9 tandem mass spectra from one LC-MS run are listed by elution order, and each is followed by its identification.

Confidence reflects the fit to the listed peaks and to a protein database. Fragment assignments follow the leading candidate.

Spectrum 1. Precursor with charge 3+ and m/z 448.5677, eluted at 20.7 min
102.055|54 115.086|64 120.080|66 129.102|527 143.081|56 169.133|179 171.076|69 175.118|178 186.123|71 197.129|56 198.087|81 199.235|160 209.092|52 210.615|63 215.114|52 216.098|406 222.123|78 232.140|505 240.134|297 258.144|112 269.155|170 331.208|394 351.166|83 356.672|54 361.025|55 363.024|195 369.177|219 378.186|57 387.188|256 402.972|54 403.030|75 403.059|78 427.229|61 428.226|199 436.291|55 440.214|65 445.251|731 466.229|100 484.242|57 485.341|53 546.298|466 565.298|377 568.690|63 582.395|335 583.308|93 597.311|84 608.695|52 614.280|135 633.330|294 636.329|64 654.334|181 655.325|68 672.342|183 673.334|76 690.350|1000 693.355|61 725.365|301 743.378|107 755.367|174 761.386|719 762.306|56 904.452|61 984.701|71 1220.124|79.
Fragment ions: 102.06 is a1+; 169.13 is int. PV-CO; 175.12 is y1+; 197.13 is int. PV; 198.09 is int. TN-H2O; 215.11 is y2-NH3+; 216.10 is int. TN; 232.14 is y2+; 240.13 is b2-H2O+; 258.14 is b2+; 331.21 is y3+; 369.18 is b3-H2O+; 387.19 is b3+; 428.23 is y4-NH3+; 445.25 is y4+; 466.23 is b4-H2O+; 484.24 is b4+; 546.30 is y5+; 565.30 is b5-H2O+; 583.31 is b5+; 633.33 is y6+; 636.33 is b6-H2O+; 672.34 is y7-H2O+; 690.35 is y7+; 693.36 is b7-H2O+; 743.38 is y8-H2O+; 761.39 is y8+
Ranked matches:
1. EKEPVAGSTNVGR [99%]

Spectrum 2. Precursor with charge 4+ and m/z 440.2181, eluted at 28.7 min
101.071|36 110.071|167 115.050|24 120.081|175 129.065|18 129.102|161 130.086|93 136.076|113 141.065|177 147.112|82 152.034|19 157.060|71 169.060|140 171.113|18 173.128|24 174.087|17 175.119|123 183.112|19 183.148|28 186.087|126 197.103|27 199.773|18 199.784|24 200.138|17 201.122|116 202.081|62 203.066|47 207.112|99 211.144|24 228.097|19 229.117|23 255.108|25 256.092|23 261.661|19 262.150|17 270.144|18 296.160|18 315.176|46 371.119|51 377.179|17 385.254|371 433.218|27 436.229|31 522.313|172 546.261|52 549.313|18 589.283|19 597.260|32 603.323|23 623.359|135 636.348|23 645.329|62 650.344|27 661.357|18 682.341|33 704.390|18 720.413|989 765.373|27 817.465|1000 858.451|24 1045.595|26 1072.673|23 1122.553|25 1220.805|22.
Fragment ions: 101.07 is Imm-Q; 110.07 is Imm-H; 120.08 is Imm-F; 173.13 is a2+; 175.12 is y1+; 183.11 is b2-H2O+; 201.12 is b2+; 436.23 is y3+; 549.31 is y4+; 636.35 is y5+; 1122.55 is y9+
Ranked matches:
1. LSNSPHKDDQSLNFR [90%]
Probable second peptide in the scan: ANSDLPPTHPIR [z=3] - 186.09 is b2+; 385.25 is y3+; 522.31 is y4+; 623.36 is y5+; 720.41 is y6+; 817.47 is y7+

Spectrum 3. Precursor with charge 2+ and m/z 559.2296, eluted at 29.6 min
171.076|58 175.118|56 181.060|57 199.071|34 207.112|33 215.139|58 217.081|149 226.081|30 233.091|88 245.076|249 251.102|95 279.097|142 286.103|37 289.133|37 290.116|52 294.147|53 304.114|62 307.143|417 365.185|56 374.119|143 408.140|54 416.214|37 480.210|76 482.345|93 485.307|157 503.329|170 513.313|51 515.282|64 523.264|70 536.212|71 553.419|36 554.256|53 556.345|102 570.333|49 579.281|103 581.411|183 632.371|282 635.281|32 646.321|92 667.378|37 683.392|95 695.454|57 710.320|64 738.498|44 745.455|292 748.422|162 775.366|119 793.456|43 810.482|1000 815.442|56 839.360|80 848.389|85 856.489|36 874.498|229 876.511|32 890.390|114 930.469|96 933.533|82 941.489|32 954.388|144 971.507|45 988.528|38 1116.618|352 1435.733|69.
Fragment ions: 251.10 is a2+; 279.10 is b2+; 294.15 is y2+; 365.19 is y3+; 408.14 is b3+; 416.21 is y4-CH4SO+; 480.21 is y4+; 515.28 is y5-CH4SO+; 579.28 is y5+; 646.32 is y6-CH4SO+; 710.32 is y6+; 775.37 is y7-CH4SO+; 839.36 is y7+; 890.39 is y8-CH4SO+; 954.39 is y8+
Ranked matches:
1. YDEMVDAM[Oxidation]K [90%]

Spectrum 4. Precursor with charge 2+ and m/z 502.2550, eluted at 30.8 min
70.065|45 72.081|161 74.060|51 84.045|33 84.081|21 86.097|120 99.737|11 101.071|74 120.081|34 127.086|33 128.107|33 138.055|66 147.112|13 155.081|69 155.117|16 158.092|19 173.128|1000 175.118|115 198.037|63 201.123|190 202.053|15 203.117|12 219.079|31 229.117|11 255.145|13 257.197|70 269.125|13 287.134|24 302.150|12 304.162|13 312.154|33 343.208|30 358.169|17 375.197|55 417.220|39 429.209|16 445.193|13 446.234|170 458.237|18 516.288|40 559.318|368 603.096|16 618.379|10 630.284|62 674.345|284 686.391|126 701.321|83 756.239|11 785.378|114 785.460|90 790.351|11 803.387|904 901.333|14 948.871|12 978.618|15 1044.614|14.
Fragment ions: 72.08 is Imm-V; 74.06 is a1+; 84.05 is Imm-E-H2O; 86.10 is Imm-L/I; 158.09 is y1-NH3+; 173.13 is a2+; 175.12 is y1+; 201.12 is b2+; 229.12 is int. VE; 287.13 is y2-NH3+; 304.16 is y2+; 312.15 is b3-H2O+; 358.17 is y3-NH3+; 375.20 is y3+; 429.21 is y4-NH3+; 445.19 is b4+; 446.23 is y4+; 559.32 is y5+; 674.35 is y6+; 785.38 is y7-H2O+; 803.39 is y7+
Ranked matches:
1. TVEDIAAER [99%]

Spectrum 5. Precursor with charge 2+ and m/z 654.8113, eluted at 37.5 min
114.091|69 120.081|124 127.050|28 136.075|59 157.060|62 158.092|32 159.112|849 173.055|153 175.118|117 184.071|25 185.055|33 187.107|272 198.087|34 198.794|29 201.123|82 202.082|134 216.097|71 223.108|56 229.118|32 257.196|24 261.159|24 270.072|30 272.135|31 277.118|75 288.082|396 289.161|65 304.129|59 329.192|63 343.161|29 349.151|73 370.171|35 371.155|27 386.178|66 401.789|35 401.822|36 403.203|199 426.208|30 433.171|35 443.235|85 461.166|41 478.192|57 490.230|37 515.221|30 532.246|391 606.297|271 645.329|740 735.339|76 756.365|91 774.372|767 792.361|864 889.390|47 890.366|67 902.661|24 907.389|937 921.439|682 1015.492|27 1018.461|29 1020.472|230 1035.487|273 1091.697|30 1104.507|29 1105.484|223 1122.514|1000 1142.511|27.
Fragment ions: 120.08 is Imm-F; 158.09 is y1-NH3+; 159.11 is a2+; 175.12 is y1+; 184.07 is int. SN-H2O; 187.11 is b2+; 202.08 is int. SN; 272.14 is y2-NH3+; 277.12 is int. FE; 289.16 is y2+; 349.15 is int. SNF; 370.17 is b4-H2O+; 371.16 is b4-NH3+; 386.18 is y3-NH3+; 403.20 is y3+; 478.19 is int. SNFE; 515.22 is y4-NH3+; 532.25 is y4+; 645.33 is y5+; 756.37 is y6-H2O+; 774.37 is y6+; 889.39 is b8-NH3+; 921.44 is y7+; 1018.46 is y8-NH3+; 1035.49 is y8+; 1104.51 is y9-H2O+; 1105.48 is y9-NH3+; 1122.51 is y9+
Ranked matches:
1. SVSNFEIENNR [99%]

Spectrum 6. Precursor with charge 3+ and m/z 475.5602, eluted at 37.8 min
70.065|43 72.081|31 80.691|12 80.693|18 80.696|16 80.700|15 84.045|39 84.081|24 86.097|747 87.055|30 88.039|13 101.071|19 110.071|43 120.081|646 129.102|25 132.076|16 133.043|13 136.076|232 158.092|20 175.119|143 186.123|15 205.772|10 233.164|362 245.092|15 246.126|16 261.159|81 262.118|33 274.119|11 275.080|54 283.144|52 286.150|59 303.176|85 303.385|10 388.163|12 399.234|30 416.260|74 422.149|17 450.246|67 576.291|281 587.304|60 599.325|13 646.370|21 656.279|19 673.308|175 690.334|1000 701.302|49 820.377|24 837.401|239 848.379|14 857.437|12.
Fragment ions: 72.08 is Imm-V; 84.05 is Imm-E-H2O; 87.06 is Imm-N; 101.07 is Imm-Q; 110.07 is Imm-H; 120.08 is Imm-F; 136.08 is Imm-Y; 158.09 is y1-NH3+; 175.12 is y1+; 283.14 is a2+; 450.25 is y4+; 587.30 is y5+; 820.38 is b7-H2O+; 857.44 is y8+
Ranked matches:
1. YFQENGVHGFAR [85%]
Probable second peptide in the scan: LFNC[Carbamidomethyl]IQR [z=2] - 261.16 is b2+; 303.18 is y2+; 416.26 is y3+; 576.29 is y4+; 690.33 is y5+; 837.40 is y6+

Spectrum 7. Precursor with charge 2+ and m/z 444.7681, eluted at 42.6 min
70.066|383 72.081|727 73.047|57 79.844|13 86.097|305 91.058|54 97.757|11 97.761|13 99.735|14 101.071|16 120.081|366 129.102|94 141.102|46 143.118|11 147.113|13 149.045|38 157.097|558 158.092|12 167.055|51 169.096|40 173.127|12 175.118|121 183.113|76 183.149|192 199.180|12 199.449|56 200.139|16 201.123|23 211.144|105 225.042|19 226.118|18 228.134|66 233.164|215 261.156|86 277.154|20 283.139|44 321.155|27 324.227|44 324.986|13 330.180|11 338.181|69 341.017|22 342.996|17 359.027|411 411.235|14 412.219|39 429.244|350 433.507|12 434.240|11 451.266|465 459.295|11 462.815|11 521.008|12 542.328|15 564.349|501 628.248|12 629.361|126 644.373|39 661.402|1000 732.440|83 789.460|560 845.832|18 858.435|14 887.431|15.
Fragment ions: 70.07 is Imm-P; 72.08 is Imm-V; 86.10 is Imm-L/I; 129.10 is a2+; 141.10 is int. AP-CO; 157.10 is b2+; 158.09 is y1-NH3+; 169.10 is int. AP; 175.12 is y1+; 183.15 is int. PL-CO; 200.14 is a3+; 211.14 is int. PL; 226.12 is int. GAP; 228.13 is b3+; 277.15 is int. LY; 321.16 is y2-NH3+; 324.23 is int. PLL; 338.18 is y2+; 434.24 is y3-NH3+; 451.27 is y3+; 564.35 is y4+; 644.37 is y5-NH3+; 661.40 is y5+; 732.44 is y6+; 789.46 is y7+
Ranked matches:
1. VGAPLLYR [99%]

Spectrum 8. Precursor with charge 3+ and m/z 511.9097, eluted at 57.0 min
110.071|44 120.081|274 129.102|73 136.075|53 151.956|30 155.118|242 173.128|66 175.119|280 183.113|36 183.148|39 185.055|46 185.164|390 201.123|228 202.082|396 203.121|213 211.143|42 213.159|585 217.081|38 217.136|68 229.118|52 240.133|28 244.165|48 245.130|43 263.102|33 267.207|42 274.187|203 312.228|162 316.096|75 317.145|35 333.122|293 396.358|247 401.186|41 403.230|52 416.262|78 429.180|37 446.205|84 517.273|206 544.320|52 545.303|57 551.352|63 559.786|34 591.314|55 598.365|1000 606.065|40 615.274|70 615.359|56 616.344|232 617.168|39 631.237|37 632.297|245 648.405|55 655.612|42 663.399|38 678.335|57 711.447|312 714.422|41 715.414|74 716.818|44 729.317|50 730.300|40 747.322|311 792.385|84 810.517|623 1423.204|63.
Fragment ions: 175.12 is y1+; 185.06 is b2-NH3+; 202.08 is b2+; 274.19 is y2+; 316.10 is b3-NH3+; 333.12 is b3+; 403.23 is y3+; 429.18 is b4-NH3+; 446.21 is b4+; 517.27 is y4+; 615.27 is y5-NH3+; 632.30 is y5+; 729.32 is y6-H2O+; 730.30 is y6-NH3+; 747.32 is y6+
Ranked matches:
1. SNMIIDLDDNEVR [99%]

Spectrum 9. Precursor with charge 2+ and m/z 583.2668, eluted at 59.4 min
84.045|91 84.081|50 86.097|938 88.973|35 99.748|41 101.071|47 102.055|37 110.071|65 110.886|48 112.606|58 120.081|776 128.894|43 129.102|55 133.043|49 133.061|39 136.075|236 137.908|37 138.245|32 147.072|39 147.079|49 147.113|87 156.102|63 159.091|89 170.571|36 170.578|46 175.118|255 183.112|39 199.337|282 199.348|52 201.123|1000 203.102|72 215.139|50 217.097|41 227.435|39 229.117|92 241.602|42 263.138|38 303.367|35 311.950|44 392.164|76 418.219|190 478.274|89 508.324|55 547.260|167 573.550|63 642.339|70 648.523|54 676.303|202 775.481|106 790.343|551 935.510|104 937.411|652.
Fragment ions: 84.05 is Imm-E-H2O; 86.10 is Imm-L/I; 102.06 is Imm-E; 120.08 is Imm-F; 159.09 is Imm-W; 175.12 is y1+; 201.12 is a2+; 229.12 is b2+; 418.22 is y3+; 547.26 is y4+; 676.30 is y5+; 790.34 is y6+; 937.41 is y7+
Ranked matches:
1. DIFNEEGWR [99%]

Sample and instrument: The sample analysed here came from Schistosoma mansoni. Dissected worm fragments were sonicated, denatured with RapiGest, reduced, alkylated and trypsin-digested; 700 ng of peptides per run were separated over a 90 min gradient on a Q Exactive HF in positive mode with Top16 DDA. For digestion, trypsin was used. Recorded on Q Exactive HF.